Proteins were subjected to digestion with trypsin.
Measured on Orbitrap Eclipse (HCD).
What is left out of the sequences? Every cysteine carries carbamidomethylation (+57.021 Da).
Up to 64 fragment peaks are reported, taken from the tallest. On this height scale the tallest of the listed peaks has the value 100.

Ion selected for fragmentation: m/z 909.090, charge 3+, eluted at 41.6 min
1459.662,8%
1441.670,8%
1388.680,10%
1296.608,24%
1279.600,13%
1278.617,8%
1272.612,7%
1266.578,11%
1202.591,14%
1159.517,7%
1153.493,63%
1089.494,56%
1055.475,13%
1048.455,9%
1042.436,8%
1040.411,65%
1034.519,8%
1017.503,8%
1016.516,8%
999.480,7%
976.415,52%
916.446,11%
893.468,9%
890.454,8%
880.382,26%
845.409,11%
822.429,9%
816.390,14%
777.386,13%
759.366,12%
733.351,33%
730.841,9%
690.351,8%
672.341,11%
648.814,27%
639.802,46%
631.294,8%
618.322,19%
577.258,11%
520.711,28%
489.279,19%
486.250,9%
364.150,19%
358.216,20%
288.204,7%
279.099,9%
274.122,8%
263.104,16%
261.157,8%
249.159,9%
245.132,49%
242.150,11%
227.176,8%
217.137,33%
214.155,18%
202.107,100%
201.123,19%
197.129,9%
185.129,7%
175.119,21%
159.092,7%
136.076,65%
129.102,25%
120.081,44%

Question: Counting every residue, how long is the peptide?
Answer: Its length is 22 residues.

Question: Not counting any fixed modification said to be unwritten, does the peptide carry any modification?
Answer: Yes. Modification entry: oxidation on M16.

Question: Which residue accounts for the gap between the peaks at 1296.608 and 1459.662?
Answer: The interval measures 163.054 and matches tyrosine (Y), residue mass 163.063.

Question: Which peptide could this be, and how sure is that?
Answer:
- QITKEDFATFDYILCM(ox)DESNLR, 99%

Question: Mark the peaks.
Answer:
- y1, 175.12
- y2, 288.20
- y4, 489.28
- y5, 618.32
- y6, 733.35
- y7, 880.38
- y8, 1040.41
- y8^2, 520.71
- y9, 1153.49
- y9^2, 577.26
- y10, 1266.58
- b2, 242.15
- b9, 1034.52
- b11, 1296.61
- b11^2, 648.81
- b12, 1459.66
- y7-CH4SO, 816.39
- y8-CH4SO, 976.42
- y9-CH4SO, 1089.49
- y10-CH4SO, 1202.59
- b7-NH3, 845.41
- b8-NH3, 916.45
- b9-H2O, 1016.52
- b9-NH3, 1017.50
- b11-H2O, 1278.62
- b11-NH3, 1279.60
- b11-H2O^2, 639.80
- b12-H2O, 1441.67
- a2, 214.16
- internal IL, 227.18
- internal DF, 263.10
- internal LC, 274.12
- internal DY, 279.10
- internal TFD, 364.15
- immonium F, 120.08
- immonium Y, 136.08

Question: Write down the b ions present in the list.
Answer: b2, b9, b11 and b12.

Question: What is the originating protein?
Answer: Low molecular weight phosphotyrosine protein phosphatase (ACP1, P24666), residues 77 to 98.

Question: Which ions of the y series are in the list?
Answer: y1, y2, y4, y5, y6, y7, y8, y9 and y10.